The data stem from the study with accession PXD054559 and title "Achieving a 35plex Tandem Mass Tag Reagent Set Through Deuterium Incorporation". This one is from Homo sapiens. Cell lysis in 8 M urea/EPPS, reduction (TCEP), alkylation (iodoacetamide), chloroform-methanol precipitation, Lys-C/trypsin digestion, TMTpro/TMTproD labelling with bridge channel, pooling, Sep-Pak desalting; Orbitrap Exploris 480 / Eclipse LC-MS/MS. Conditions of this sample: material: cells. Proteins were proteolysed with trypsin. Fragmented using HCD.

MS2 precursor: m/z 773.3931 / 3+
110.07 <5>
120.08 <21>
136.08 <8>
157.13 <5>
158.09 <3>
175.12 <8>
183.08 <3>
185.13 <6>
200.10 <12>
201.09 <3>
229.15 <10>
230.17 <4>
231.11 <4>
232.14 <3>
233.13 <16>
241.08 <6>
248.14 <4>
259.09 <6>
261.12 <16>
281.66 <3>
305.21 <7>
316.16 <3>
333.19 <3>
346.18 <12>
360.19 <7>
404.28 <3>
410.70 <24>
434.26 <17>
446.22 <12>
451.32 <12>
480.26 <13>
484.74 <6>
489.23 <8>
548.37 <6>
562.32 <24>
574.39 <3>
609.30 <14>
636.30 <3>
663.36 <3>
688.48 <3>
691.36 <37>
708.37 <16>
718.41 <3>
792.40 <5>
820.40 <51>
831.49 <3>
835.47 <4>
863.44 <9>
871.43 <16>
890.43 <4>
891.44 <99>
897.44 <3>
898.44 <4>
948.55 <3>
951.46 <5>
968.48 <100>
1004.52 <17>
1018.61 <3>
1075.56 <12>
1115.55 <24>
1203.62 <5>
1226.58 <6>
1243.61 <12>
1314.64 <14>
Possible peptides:
* (tmtpro)-EQEEAIAQFPYVEFTGR [0.99]
Modified residues: a TMTpro tag on the N-terminus; Elemental formula: C99[13C]7H157N23[15N]2O33; Precursor mass error: +1.0 ppm; Intensity explained: 83%; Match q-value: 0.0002; Protein: Transmembrane protein 106C (TMEM106C, Q9BVX2); Taxon: Homo sapiens; Measured neutral mass: 2317.157 Da; Residues the ladder does not order: none
Fragment matches: F immonium (120.08); Y immonium (136.08); internal AI-CO (157.13); y1-NH3 (158.09); y1 (175.12); internal EA-H2O (183.08); internal AI (185.13); internal AQ (200.10); internal EA (201.09); y2 (232.14); internal PY-CO (233.13); internal EE-H2O (241.08); internal EE (259.09); internal PY (261.12); intact tag (305.21); y3-NH3 (316.16); y3 (333.19); internal PYV (360.19); b1 (434.26); y4 (480.26); y8^2 (484.74); internal PYVE (489.23); b2 (562.32); y5 (609.30); internal PYVEF (636.30); a3 (663.36); b3 (691.36); y6 (708.37); a4 (792.40); b4 (820.40); a5 (863.44); y7 (871.43); b5 (891.44); y8-NH3 (951.46); y8 (968.48); b6 (1004.52); b7 (1075.56); y9 (1115.55); b8 (1203.62); y10-NH3 (1226.58); y10 (1243.61); y11 (1314.64)